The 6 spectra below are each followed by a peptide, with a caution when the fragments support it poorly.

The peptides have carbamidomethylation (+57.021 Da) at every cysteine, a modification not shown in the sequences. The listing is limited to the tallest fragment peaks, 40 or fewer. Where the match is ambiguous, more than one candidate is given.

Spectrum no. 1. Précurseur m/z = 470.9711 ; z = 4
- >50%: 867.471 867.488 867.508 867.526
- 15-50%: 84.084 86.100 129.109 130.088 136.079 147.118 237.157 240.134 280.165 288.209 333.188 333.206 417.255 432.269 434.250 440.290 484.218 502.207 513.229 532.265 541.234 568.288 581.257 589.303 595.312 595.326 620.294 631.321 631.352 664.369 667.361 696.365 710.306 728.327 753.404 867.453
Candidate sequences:
1. EKEDPEPSTDGTYVWK [probable, 90%]
PTMs: none; Share of listed intensity explained: 25%; Cleavages seen: 6 of 15; From protein: Prenylcysteine oxidase 1 (PCYOX1, Q9UHG3); Species: Homo sapiens
Identified fragments:
ion	m/z
y1-NH3	130.088
Y immonium	136.079
b2-H2O	240.134
y2	333.188
y3	432.269
b4	502.207
b5-H2O	581.257
y4	595.326
y5	696.365
b6-H2O	710.306
y6	753.404

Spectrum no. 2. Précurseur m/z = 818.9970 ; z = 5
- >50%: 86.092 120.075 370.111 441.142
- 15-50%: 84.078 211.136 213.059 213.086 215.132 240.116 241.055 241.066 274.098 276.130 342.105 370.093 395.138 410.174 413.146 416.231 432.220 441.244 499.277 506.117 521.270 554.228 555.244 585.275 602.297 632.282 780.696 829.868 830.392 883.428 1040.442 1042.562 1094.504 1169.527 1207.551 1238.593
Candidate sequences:
1. ALSGGLYPVSAVLCDDDIMLTIKPGEHGSTYGGNPLGCR [possible, 60%]
Identified fragments:
ion	m/z
y5-NH3	585.275
y5	602.297
y16(2+)	829.868
y8	830.392
y10	1094.504

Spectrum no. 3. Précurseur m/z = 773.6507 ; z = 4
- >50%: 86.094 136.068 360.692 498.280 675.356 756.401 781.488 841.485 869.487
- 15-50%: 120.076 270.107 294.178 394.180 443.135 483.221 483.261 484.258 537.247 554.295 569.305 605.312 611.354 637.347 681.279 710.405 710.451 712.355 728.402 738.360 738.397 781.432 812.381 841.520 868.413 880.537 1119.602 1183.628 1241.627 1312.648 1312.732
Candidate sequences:
1. RTGPAATTLPDGAAAESLVESSEVAVIGFFK [probable, 90%]
PTMs: none; Share of listed intensity explained: 49%; Cleavages seen: 10 of 30; From protein: Protein disulfide-isomerase (P4HB, P07237); Species: Homo sapiens
Identified fragments:
ion	m/z
L/I immonium	86.094
PDG internal	270.107
y2	294.178
PDGAAA internal	483.221
b5	483.261
y4	498.280
b6	554.295
b13(2+)	605.312
y5	611.354
b7-H2O	637.347
a8	728.402
b8-H2O	738.397
b8	756.401
a9	841.485
b9	869.487
y8	880.537
y11	1183.628

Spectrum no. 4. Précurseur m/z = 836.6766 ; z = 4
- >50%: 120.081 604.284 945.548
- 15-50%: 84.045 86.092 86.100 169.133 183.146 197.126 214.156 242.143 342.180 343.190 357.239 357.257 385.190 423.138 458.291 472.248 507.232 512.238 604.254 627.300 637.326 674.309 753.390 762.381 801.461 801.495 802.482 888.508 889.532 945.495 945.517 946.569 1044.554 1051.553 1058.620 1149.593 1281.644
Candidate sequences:
1. QIETGPFLEAVSHLPPFFDCLGSPVFTPIK [probable, 90%]
PTMs: only the fixed ones; Share of listed intensity explained: 38%; Cleavages seen: 8 of 29; From protein: Glycolipid transfer protein (GLTP, Q9NZD2); Species: Homo sapiens
Identified fragments:
ion	m/z
E-H2O immonium	84.045
F immonium	120.081
a2	214.156
PPF internal	342.180
y3	357.257
FDC internal	423.138
y4	458.291
b4	472.248
b5-NH3	512.238
y20(3+)	753.390
y7	801.495
y8	888.508
y9	945.548
y10	1058.620

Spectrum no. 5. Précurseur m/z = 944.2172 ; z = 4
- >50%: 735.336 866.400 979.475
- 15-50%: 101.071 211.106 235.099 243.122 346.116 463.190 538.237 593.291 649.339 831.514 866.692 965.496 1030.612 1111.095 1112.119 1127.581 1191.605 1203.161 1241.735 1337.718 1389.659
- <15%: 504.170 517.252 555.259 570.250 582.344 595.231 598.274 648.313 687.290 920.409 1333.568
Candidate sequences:
1. GCQVNQDYFASVNAPSNPPRPAIVVLLMSMVNER [possible, 60%]
Identified fragments:
ion	m/z
Q immonium	101.071
b3	346.116
y5	648.313
PSNPPR internal	649.339
b6	687.290
y6	735.336
y7	866.400
y8	979.475
y10	1191.605
y22(2+)	1203.161

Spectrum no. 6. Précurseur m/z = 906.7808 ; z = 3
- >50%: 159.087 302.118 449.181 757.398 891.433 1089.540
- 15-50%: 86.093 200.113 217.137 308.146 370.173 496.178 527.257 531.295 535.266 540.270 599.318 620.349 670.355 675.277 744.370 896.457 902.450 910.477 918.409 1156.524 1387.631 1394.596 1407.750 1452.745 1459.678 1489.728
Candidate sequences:
1. DWFVLPFLPSPDTNPTFATYFSR [possible, 60%]
Identified fragments:
ion	m/z
b2	302.118
b3	449.181
y6	744.370
y7	891.433
y9	1089.540

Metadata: Biological source: Homo sapiens. The protease used was trypsin. Spectrometer: TripleTOF 5600.